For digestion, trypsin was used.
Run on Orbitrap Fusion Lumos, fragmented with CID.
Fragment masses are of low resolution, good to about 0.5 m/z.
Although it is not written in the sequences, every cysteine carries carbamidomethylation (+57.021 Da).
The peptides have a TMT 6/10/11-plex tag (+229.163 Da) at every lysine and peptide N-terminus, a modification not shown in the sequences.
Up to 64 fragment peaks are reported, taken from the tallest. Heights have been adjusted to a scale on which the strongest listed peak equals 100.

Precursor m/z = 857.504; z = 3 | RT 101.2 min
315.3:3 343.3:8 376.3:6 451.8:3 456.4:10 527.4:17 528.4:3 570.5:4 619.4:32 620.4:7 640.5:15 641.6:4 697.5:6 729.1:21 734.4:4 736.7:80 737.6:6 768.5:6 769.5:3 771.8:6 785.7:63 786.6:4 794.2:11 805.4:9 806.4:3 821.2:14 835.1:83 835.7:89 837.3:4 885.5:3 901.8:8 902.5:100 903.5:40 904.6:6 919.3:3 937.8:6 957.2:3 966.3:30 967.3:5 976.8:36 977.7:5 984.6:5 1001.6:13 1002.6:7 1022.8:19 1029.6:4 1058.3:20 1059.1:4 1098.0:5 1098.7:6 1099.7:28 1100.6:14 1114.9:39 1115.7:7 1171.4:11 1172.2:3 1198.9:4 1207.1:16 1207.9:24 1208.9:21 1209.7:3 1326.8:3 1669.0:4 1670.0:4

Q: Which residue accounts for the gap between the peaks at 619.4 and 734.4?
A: A gap of 115.0 fits aspartate (D), residue mass 115.0.

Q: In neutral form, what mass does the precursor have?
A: 2569.490 Da; that is (m/z − 1.00728) times 3.

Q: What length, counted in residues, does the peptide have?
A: 18 residues long.

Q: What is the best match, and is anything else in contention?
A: ILAIGASEDKLVPADNEK [99%]

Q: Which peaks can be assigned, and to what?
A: {"376.3": "y1", "619.4": "y3", "734.4": "y4", "805.4": "y5", "902.5": "y6", "451.8": "y6++", "1001.6": "y7", "736.7": "y9++", "794.2": "y10++", "901.8": "y12++", "937.8": "y13++", "966.3": "y14++", "1022.8": "y15++", "1058.3": "y16++", "1114.9": "y17++", "343.3": "b1", "456.4": "b2", "527.4": "b3", "640.5": "b4", "697.5": "b5", "768.5": "b6", "984.6": "b8", "1099.7": "b9", "729.1": "b10++", "785.7": "b11++", "1669.0": "b12", "835.1": "b12++", "919.3": "b14++", "976.8": "b15++", "885.5": "y6-NH3", "957.2": "y14-H2O++", "315.3": "a1", "528.4": "b3 M+1", "620.4": "y3 M+1", "641.6": "b4 M+1", "769.5": "b6 M+1", "806.4": "y5 M+1", "903.5": "y6 M+1", "1002.6": "y7 M+1", "1100.6": "b9 M+1", "1670.0": "b12 M+1"}

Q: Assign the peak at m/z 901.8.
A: At m/z 901.8: y12++, corresponding to the last 12 residues (SEDKLVPADNEK), charge 2+.

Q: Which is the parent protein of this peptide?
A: Dihydrolipoyllysine-residue acetyltransferase component of pyruvate dehydrogenase complex, mitochondrial (DLAT, P10515), residues 587 to 604.

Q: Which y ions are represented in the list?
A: y1, y3, y4, y5, y6, y7, y9, y10, y12, y13, y14, y15, y16 and y17.